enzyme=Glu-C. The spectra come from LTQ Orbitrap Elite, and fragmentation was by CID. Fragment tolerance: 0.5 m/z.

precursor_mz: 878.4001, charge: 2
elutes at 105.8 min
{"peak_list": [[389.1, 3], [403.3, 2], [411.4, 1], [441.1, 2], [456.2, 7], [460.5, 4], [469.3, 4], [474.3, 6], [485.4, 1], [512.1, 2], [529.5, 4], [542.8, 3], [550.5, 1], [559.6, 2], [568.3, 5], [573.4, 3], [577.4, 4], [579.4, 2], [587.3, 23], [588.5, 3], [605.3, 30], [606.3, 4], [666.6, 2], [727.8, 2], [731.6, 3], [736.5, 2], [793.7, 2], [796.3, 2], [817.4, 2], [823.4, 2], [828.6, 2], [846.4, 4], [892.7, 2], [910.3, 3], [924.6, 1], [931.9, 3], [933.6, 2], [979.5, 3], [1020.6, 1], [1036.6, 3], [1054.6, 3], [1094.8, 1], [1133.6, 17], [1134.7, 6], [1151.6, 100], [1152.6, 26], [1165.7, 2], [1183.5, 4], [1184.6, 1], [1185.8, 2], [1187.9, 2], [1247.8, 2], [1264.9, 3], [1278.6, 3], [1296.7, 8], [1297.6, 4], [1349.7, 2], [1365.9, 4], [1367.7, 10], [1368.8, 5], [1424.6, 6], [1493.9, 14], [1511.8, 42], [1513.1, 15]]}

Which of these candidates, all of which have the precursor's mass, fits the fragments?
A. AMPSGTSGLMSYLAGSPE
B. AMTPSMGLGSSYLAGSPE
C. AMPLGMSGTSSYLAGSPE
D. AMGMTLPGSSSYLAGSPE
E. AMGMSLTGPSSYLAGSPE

The answer is D.

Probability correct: 99%
Annotated peaks: y4 at 389.1; y6 at 573.4; y7 at 736.5; y8 at 823.4; y9 at 910.3; y11 at 1054.6; y12 at 1151.6; b6 at 605.3; b9 at 846.4; b10 at 933.6; b11 at 1020.6; b12 at 1183.5; b13 at 1296.7; b14 at 1367.7; b15 at 1424.6; b16 at 1511.8; y10-18 at 979.5; y11-18 at 1036.6; y12-18 at 1133.6; b5-18 at 474.3; b6-18 at 587.3; b9-18 at 828.6; b13-18 at 1278.6; b14-18 at 1349.7; b16-18 at 1493.9; a6 at 577.4; a8 at 731.6; b6-18 isotope at 588.5; b6 isotope at 606.3; y12-18 isotope at 1134.7; y12 isotope at 1152.6; b12 isotope at 1184.6; b13 isotope at 1297.6; b14 isotope at 1368.8